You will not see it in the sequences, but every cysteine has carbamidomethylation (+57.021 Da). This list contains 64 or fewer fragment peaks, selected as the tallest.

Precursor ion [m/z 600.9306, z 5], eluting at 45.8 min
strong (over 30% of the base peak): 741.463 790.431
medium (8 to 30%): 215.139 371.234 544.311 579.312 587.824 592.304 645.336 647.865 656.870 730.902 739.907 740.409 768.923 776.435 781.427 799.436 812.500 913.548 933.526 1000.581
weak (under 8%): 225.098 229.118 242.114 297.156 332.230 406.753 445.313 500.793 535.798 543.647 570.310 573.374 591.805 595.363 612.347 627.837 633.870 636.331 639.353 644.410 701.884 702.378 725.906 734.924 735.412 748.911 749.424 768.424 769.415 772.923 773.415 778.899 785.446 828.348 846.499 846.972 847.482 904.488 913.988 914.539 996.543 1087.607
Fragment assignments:
* 332.230 = y3 +GKK
* 445.313 = y4 +L
* 573.374 = y5 +Q
* 644.410 = y6 +A
* 741.463 = y7 +P
* 371.234 = y7^2+
* 812.500 = y8 +A
* 406.753 = y8^2+
* 913.548 = y9 +T
* 1000.581 = y10 +S
* 500.793 = y10^2+
* 1087.607 = y11 +S
* 544.311 = y11^2+
* 587.824 = y12^2+ +S
* 645.336 = y13^2+ +D
* 701.884 = y14^2+ +L
* 656.870 = b12^2+
* 748.911 = b14^2+ +PS
* 799.436 = b15^2+ +T
* 535.798 = y11-NH3^2+
* 579.312 = y12-NH3^2+
* 636.331 = y13-H2O^2+
* 612.347 = b11-H2O^2+
* 647.865 = b12-H2O^2+
* 739.907 = b14-H2O^2+
* 790.431 = b15-H2O^2+
* 846.972 = b16-H2O^2+
* 904.488 = b17-H2O^2+
* 215.139 = a2
* 229.118 = LD internal
* 297.156 = PAQ internal
* 740.409 = b14-H2O^2+ isotope
Possible identities:
1. ELNTLRVTRSAAPSTLDSSSTAPAQLGKK selected as M+1 | strong, 90%
Cleavages seen: 14 of 28
Species: Homo sapiens
Observed mass: 2999.617 Da (M+1 peak)
Order taken from the database: E1-A12, P13-S14, G27-K29

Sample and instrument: Sample species: Homo sapiens. Experimental condition: strain: U2OS; treatment: hydroxyurea; time: 2 h; extract: His10-SUMO-2 conjugate purification (denaturing). Protease for the digest: trypsin. Fragmentation = HCD.